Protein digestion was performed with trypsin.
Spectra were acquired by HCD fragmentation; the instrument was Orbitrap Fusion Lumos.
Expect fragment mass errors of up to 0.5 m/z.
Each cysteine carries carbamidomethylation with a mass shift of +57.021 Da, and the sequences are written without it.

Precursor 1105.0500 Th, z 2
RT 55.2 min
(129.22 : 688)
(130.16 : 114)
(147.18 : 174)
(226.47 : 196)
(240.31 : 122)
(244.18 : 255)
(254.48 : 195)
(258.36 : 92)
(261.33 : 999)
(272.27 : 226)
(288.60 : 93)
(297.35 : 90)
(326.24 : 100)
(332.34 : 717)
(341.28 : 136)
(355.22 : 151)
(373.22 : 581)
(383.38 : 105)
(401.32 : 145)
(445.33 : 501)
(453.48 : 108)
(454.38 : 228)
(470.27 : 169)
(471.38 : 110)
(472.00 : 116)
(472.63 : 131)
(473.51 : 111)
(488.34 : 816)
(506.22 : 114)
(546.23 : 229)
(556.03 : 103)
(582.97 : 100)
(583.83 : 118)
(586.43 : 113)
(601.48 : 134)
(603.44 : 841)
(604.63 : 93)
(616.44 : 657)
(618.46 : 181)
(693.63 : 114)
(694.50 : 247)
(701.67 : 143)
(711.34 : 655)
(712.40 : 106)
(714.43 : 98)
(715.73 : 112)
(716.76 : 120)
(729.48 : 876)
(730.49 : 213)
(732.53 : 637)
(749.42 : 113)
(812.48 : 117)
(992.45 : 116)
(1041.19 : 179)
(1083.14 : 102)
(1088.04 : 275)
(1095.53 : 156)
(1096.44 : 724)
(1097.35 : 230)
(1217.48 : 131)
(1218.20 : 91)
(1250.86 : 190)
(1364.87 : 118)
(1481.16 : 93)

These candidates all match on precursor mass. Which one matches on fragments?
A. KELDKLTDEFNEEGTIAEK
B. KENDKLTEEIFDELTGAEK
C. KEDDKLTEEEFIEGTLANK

Option: C; peptide: KEDDKLTEEEFIEGTLANK. Matched ions (b and y): 4 for A, 4 for B and 19 for C.

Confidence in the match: almost certain, 99%
Ion assignments: 261.33 is y2, 729.48 is b6, 603.44 is y6, 488.34 is b4, 1096.44 is precursor-H2O++, 332.34 is y3, 129.22 is y1-H2O, 616.44 is b5, 711.34 is b6-H2O, 732.53 is y7, 373.22 is b3, 445.33 is y4, 244.18 is y2-NH3, 546.23 is y5, 730.49 is b6 isotope, 1250.86 is y11, 1041.19 is y18++, 147.18 is y1, 470.27 is b4-H2O, 355.22 is b3-H2O, 1217.48 is b10, 240.31 is b2-H2O, 1364.87 is b11, 812.48 is b7-H2O, 992.45 is y9, 586.43 is y6-NH3, 714.43 is y7-H2O, 604.63 is y6 isotope, 258.36 is b2